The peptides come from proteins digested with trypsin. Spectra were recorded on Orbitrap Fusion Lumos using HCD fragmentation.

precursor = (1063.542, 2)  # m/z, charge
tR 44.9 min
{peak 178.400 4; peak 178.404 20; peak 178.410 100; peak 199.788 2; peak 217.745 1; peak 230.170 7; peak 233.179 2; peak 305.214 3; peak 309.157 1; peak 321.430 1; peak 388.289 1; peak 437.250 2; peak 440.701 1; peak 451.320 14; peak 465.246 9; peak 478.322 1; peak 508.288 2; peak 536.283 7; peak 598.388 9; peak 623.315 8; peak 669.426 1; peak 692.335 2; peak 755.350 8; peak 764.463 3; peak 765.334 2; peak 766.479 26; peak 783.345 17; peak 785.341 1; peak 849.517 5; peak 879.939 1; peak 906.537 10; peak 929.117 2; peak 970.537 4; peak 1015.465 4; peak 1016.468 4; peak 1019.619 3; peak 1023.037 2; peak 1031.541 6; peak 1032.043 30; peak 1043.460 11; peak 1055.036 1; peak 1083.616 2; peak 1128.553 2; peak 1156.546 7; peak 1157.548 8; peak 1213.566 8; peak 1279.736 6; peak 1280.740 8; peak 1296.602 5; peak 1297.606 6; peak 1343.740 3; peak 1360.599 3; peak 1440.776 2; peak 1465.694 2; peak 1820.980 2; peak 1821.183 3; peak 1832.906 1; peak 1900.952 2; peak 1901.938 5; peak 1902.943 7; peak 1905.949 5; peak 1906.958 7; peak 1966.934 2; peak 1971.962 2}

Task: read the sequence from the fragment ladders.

The neutral mass calculated from the precursor m/z 1063.542 and charge 2+ is 2125.069 Da.

y ladder, read from the C-terminal end, beginning with water plus a proton (19.018):
y1 451.320: +432.302 = K(+304.21)
y2 598.388: +147.068 = F
y3 669.426: +71.038 = A
y4 766.479: +97.053 = P
y6 970.537: +204.058 = perhaps G + M(+15.99) (order unknown)
y7 1083.616: +113.079 = L/I
y9 1343.740: +260.124 = perhaps L/I + M(+15.99), or P + Y (order unknown)
Subtract the last y ion from the whole peptide (MH+): 782.34 = residues left unassigned

Starting from a proton (1.007), the b series reads from the N-terminus:
b1 465.246: +464.239 = C(+57.02) with the terminal +304.21
b2 536.283: +71.037 = A
b3 623.315: +87.032 = S
b4 783.345: +160.030 = C(+57.02)
b6 1043.460: +260.115 = perhaps L/I + M(+15.99), or P + Y (order unknown)
b7 1156.546: +113.086 = L/I
b8 1213.566: +57.020 = G
b9 1360.599: +147.033 = M(+15.99)

From these steps alone: [TMTpro]-C[Carbamidomethyl]ASC[Carbamidomethyl]{260.115}LGM[Oxidation]PAFK[TMTpro]. L stands for leucine or isoleucine, which have the same mass.

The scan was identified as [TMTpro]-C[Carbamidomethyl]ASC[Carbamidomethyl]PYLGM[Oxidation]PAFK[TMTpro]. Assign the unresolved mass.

PY accounts for the 260.115 gap (calc. 260.116).
Total: 2125.066 Da calculated, 2125.069 Da from the precursor.

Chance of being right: 99%
Ions assigned: 305.214 is intact tag, 437.250 is a1, 451.320 is y1, 465.246 is b1, 508.288 is a2, 536.283 is b2, 598.388 is y2, 623.315 is b3, 669.426 is y3, 755.350 is a4, 765.334 is b4-H2O, 766.479 is y4, 783.345 is b4, 849.517 is y5-CH4SO, 906.537 is y6-CH4SO, 970.537 is y6, 1015.465 is a6, 1016.468 is a6 13C, 1019.619 is y7-CH4SO, 1031.541 is parent-CH4SO^2, 1043.460 is b6, 1055.036 is parent-NH3^2, 1083.616 is y7, 1128.553 is a7, 1156.546 is b7, 1157.548 is b7 13C, 1213.566 is b8, 1279.736 is y9-CH4SO, 1280.740 is y9-CH4SO 13C, 1296.602 is b9-CH4SO, 1297.606 is b9-CH4SO 13C, 1343.740 is y9, 1360.599 is b9